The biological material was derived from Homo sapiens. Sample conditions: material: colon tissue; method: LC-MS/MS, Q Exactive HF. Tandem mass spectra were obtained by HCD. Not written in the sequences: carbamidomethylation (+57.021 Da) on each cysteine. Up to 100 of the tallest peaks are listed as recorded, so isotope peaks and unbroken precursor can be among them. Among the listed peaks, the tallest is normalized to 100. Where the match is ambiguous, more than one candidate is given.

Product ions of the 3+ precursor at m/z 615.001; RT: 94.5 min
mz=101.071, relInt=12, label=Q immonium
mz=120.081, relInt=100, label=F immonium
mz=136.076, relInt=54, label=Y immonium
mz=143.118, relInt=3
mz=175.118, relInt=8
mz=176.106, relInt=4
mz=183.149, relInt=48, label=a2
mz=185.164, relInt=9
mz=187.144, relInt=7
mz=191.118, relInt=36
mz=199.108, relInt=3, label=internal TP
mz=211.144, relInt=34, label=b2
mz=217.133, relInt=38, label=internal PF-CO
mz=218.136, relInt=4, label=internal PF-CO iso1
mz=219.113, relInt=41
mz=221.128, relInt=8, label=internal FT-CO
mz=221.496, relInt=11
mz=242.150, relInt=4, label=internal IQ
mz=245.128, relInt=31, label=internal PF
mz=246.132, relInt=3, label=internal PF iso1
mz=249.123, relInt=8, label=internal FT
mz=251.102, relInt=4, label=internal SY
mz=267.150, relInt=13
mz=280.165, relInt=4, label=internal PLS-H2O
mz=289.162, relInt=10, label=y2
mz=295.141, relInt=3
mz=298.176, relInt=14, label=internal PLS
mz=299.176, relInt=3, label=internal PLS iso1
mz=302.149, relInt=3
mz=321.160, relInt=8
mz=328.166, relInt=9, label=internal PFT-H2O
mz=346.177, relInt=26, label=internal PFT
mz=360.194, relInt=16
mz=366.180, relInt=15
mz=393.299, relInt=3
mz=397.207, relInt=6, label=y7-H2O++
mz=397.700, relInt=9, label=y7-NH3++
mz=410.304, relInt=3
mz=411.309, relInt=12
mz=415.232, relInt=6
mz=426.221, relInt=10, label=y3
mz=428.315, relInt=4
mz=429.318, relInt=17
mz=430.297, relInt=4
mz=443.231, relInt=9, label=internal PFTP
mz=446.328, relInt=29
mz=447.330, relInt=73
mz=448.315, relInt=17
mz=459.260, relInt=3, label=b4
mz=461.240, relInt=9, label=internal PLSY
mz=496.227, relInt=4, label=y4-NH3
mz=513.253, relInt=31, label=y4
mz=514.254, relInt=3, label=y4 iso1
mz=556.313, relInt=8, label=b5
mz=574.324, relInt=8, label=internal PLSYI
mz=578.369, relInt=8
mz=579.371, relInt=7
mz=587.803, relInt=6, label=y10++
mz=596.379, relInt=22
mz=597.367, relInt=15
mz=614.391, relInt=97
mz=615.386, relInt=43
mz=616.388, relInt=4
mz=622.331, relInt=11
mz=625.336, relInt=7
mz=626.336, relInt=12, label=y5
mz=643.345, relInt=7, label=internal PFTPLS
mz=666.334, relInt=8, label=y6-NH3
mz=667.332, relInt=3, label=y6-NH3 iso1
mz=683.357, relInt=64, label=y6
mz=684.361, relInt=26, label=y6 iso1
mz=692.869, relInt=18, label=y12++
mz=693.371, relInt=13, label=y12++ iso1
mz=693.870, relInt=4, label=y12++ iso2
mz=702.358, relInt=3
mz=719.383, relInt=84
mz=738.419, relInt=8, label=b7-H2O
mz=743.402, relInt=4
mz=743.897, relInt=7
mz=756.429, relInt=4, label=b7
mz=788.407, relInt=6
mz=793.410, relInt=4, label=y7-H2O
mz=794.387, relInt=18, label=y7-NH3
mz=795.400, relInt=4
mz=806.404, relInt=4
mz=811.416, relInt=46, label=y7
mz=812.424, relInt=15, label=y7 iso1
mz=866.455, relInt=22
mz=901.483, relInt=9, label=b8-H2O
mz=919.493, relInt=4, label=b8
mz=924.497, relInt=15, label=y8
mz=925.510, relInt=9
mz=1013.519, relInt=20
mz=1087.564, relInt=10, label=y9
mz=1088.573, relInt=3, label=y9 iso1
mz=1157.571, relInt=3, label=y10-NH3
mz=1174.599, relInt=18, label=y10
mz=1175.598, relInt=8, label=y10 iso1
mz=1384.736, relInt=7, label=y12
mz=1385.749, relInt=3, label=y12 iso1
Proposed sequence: LPFTPLSYIQGLSHRN
Confidence: very strong
Modifications: none
Matched intensity: 54%
Bond coverage: 12 of 15
Protein: Calcium load-activated calcium channel (TMCO1, Q9UM00)
Precursor neutral mass: 1841.981 Da
Order taken from the database: L1-P2, F3-T4, R15-N16